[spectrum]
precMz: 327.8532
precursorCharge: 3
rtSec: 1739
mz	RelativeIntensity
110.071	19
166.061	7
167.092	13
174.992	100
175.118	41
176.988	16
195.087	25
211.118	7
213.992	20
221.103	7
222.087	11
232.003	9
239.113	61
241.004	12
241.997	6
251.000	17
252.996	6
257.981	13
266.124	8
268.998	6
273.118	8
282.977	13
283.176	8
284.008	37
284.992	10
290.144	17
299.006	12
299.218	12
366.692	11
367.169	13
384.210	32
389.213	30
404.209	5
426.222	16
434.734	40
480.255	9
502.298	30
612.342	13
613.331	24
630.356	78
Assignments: 175.118 y1 +R, 290.144 y2 +D, 389.213 y3 +V, 502.298 y4 +I, 630.356 y5 +Q, 384.210 y6++ +H, 434.734 y7++ +T, 480.255 b4, 273.118 y2-NH3, 612.342 y5-H2O, 613.331 y5-NH3, 426.222 y7-NH3++, 211.118 internal TH-CO, 221.103 internal TH-H2O, 239.113 internal TH, 266.124 internal HQ, 367.169 internal THQ, 110.071 H immonium
Sequence: ITHQIVDR, probability 99%
Modified residues: none | Formula: C42H72N14O13 | Error: -2.6 ppm | Explained intensity: 55% | Protein: Pescadillo homolog (PES1, O00541) | Order not shown by the fragments: none

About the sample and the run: The sample derives from Homo sapiens. Digestion enzyme: trypsin. The data were collected using HCD fragmentation.